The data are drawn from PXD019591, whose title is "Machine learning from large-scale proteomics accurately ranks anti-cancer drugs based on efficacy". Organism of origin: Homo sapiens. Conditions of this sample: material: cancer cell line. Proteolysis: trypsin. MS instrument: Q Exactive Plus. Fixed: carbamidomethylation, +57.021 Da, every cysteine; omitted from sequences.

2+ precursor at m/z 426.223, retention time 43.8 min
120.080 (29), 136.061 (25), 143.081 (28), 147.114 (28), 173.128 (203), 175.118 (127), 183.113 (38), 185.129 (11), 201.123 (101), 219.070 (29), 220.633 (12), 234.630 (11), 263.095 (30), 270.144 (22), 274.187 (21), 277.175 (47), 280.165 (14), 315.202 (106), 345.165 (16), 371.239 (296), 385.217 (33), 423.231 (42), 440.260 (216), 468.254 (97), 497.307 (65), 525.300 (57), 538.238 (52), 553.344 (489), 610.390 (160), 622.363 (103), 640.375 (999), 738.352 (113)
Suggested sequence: ISLS[+79.9663]PVR (0.50) / LSLS[+79.9663]PVR (0.50)
Observed mass: 850.431 Da
Ions assigned (top candidate): [(640.375, "y6-98"), (553.344, "y5-98"), (371.239, "y3"), (440.260, "y4-98"), (173.128, "a2"), (175.118, "y1"), (738.352, "y6"), (201.123, "b2"), (538.238, "y4"), (277.175, "y5-98^2"), (183.113, "b2-18"), (274.187, "y2"), (220.633, "y4-98^2")]